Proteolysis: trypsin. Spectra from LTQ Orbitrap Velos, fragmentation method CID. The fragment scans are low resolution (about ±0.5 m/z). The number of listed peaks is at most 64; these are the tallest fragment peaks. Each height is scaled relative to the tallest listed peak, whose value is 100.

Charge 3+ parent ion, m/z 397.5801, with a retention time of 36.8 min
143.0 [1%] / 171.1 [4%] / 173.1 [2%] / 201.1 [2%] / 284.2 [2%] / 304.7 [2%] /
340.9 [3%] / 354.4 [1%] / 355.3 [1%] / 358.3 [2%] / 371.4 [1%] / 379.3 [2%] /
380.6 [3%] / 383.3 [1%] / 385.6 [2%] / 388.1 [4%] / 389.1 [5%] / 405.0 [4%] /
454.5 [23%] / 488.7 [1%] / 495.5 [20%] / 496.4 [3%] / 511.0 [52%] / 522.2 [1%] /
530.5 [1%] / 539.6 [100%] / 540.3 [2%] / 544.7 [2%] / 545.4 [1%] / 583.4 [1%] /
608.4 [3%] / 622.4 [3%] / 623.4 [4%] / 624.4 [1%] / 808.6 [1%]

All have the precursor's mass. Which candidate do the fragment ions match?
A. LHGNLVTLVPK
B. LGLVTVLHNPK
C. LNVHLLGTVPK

(B)
In terms of matched b and y ions, the counts are 2 for A, 14 for B and 1 for C.

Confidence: 99%
Annotated peaks: b2 at 171.1, y7^2 at 405.0, y8^2 at 454.5, y4 at 495.5, y4 M+1 at 496.4, y9^2 at 511.0, y10^2 at 539.6, y5 at 608.4